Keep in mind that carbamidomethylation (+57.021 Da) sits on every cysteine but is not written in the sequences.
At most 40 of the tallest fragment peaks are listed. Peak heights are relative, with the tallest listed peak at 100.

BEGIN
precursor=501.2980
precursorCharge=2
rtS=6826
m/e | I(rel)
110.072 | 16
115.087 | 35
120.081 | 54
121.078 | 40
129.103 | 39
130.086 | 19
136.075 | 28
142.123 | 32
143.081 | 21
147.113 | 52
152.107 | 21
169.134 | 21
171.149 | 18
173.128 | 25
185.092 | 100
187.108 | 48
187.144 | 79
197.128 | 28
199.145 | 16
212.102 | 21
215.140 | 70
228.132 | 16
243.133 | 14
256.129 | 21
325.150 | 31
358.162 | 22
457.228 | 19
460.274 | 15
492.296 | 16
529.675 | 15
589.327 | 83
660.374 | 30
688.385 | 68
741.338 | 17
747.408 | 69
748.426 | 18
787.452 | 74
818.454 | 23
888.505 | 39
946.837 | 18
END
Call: LTVVEELAK - 99%
Mods: none
Calculated mass: 1000.5805 Da
Share of listed intensity explained: 45%
Bond coverage: 6 of 8
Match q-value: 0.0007
From protein: Apoptosis inhibitor 5 (LOC112280599, A0A7I4D9Z4)
Location: 470-478
Organism: Physcomitrium patens
Observed mass: 1000.581 Da
Assignments:
129.103 y1-H2O
130.086 y1-NH3
147.113 y1
187.144 a2
197.128 b2-H2O
215.140 b2
358.162 internal-VEE
457.228 internal-VVEE
460.274 y4
492.296 parent-H2O 2+
589.327 y5
688.385 y6
787.452 y7
888.505 y8

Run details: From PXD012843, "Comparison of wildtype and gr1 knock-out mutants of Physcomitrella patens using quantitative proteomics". The sample was sourced from Physcomitrium patens. The proteins underwent trypsin digestion. Peptides were fragmented with HCD and the spectra were recorded on Q Exactive.